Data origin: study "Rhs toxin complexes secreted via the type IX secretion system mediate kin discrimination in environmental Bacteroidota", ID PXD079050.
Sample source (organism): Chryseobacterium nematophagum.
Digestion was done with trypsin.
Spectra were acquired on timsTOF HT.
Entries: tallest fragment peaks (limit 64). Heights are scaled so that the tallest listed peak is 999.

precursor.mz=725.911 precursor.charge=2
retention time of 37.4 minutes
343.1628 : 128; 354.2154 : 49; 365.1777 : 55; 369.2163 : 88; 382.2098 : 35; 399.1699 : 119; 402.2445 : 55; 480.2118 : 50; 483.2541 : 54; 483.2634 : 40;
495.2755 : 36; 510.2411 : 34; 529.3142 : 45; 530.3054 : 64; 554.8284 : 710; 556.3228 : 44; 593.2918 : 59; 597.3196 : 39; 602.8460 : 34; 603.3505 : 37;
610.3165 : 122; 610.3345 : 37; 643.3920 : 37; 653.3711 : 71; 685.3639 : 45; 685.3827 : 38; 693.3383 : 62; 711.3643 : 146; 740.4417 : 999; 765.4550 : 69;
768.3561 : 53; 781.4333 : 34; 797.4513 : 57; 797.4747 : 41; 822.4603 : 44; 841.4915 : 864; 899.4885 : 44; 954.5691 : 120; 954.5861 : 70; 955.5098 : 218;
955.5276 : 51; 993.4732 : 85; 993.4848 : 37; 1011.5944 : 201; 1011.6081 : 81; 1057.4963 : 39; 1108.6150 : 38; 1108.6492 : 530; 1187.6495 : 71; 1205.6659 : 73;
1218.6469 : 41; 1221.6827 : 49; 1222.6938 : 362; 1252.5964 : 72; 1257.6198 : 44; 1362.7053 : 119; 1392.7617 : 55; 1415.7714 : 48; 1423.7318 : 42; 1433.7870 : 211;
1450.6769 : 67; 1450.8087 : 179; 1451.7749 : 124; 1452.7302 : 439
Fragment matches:
402.24: y3 +LNR
530.31: y4 +Q
643.39: y5 +I
740.44: y6 +P
841.49: y7 +T
954.57: y8 +I
1011.59: y9 +G
1108.65: y10 +P
554.83: y10++
1222.69: y11 +N
343.16: b3 +VEN
610.32: b6 +PGI
711.36: b7 +T
1205.67: y11-NH3
602.85: y11-H2O++
480.21: b5-NH3
593.29: b6-NH3
1450.81: precursor
369.22: int PGIT
382.21: int NPGI
603.35: y11-H2O++ M+1
Ranked matches: {"VENPGITPIQLNR": 0.99}
Mods: none | Share of listed intensity explained: 61% | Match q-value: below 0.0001 | Precursor neutral mass: 1449.807 Da | Order taken from the database: V1-E2, L11-R13